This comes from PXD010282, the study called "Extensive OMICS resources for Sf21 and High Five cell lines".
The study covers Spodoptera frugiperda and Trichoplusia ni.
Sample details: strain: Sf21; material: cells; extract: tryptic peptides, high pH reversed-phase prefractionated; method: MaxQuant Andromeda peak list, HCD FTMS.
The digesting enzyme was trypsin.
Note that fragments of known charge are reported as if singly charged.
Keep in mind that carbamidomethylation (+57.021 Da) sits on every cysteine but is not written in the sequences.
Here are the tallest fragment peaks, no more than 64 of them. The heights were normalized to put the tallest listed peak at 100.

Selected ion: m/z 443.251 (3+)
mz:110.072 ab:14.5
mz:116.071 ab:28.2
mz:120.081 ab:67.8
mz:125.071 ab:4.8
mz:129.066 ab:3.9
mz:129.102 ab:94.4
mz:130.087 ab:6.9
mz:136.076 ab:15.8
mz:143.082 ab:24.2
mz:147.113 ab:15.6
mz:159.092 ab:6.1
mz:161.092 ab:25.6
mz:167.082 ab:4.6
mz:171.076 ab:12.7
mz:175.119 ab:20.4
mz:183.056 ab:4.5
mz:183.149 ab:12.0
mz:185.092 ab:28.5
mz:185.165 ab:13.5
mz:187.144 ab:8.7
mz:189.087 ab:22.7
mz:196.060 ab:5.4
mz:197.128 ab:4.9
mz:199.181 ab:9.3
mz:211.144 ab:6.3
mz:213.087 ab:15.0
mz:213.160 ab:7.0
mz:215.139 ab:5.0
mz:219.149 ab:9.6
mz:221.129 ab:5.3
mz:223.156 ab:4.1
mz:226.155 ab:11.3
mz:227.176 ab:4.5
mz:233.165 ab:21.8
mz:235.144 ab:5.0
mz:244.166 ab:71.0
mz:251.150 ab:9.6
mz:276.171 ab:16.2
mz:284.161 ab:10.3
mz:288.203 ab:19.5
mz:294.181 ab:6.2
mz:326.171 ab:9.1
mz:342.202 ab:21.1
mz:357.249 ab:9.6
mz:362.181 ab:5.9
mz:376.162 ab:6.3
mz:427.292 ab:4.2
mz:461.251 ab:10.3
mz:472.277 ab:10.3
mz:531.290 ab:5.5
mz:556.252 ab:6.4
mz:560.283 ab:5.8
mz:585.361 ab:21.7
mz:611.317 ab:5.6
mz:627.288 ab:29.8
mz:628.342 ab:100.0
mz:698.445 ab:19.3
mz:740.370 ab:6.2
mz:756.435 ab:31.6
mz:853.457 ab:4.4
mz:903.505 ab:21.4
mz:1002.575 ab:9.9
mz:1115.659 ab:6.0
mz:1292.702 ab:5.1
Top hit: DPLVFKPNELR
ID confidence: secure, 99%
Elemental formula: C61H98N16O17
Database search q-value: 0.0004
Interpreted peaks: y1+ (175.119), y2+ (288.203), y4+ (531.290), y5+ (628.342), y6+ (756.435), y7+ (903.505), y8+ (1002.575), y9+ (1115.659), b2+ (213.087), b3+ (326.171), y5-NH3+ (611.317), a2+ (185.092), immonium F (120.081)